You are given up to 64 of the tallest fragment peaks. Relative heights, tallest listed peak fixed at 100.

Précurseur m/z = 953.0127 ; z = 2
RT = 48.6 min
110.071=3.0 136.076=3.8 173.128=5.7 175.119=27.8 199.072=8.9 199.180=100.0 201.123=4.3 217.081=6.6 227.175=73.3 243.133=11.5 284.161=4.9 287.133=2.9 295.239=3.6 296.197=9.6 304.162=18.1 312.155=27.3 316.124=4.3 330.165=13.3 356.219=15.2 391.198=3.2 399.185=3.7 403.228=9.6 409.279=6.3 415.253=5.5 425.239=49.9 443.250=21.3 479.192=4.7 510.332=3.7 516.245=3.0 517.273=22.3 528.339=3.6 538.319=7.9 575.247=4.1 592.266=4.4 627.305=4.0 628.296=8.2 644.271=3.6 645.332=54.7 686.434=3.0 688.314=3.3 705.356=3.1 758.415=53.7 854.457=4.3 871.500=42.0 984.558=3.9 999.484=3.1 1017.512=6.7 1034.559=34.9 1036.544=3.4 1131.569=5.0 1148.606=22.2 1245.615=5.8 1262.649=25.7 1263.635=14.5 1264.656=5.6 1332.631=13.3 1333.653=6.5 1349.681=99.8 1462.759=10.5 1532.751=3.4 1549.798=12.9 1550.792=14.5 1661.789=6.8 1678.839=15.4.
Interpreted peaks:
175.119,y1+ +R
304.162,y2+ +E
403.228,y3+ +V
517.273,y4+ +N
645.332,y5+ +Q
758.415,y6+ +I
871.500,y7+ +L
1034.559,y8+ +Y
1148.606,y9+ +N
1262.649,y10+ +N
1349.681,y11+ +S
1462.759,y12+ +I
1549.798,y13+ +S
1678.839,y14+ +E
227.175,b2+ +II
356.219,b3+ +E
443.250,b4+ +S
287.133,y2-NH3+
1245.615,y10-NH3+
425.239,b4-H2O+
538.319,b5-H2O+
199.180,a2+
415.253,a4+
173.128,int. SI-CO
199.072,int. ES-H2O
201.123,int. SI
217.081,int. ES
243.133,int. IE
312.155,int. IES-H2O
316.124,int. SNN
330.165,int. IES
391.198,int. NYL
479.192,int. SNNY
136.076,immonium Y
1550.792,y13+ isotope
Proposed sequence: IIESISNNYLIQNVER, very strong
Molecular formula: C83H137N23O28
Precursor mass error: +5.5 ppm
Bonds covered: 14 of 15
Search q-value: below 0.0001
Order taken from the database: none

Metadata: Proteins were subjected to digestion with trypsin. The mass spectrometer used was Q Exactive, with HCD as the fragmentation method.